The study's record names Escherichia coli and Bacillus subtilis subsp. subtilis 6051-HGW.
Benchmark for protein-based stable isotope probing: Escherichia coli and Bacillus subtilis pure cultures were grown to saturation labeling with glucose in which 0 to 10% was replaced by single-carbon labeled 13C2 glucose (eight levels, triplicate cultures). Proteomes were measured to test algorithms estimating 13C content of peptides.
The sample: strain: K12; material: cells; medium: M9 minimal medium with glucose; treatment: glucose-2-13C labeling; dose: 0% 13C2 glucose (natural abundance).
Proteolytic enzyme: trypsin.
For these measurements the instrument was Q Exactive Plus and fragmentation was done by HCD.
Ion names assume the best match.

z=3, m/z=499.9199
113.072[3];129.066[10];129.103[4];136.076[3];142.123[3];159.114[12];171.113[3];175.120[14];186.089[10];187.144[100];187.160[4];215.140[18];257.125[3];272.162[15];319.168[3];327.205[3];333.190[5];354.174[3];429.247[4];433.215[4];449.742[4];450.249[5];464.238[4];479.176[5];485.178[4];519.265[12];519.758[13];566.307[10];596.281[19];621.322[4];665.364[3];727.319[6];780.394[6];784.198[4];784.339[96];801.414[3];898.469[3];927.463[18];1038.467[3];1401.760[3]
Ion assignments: b2 (129.066), y1-18 (129.103), b3 (257.125), y6^2 (333.190), y4 (429.247), y8^2 (464.238), y9-18^2 (519.265), y9-17^2 (519.758), y5 (566.307), y11^2 (621.322), y6 (665.364), y7 (780.394), y8 (927.463)
Possible identities:
1. AGQSVQFDVHQGPK	0.99
Chemical formula: C65H100N20O21; Monoisotopic mass: 1496.7372 Da; Error: +0.5 ppm; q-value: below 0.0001; Species: Escherichia coli; Order not fixed by the main ion series: A1-G2, S4-Q6, Q11-K14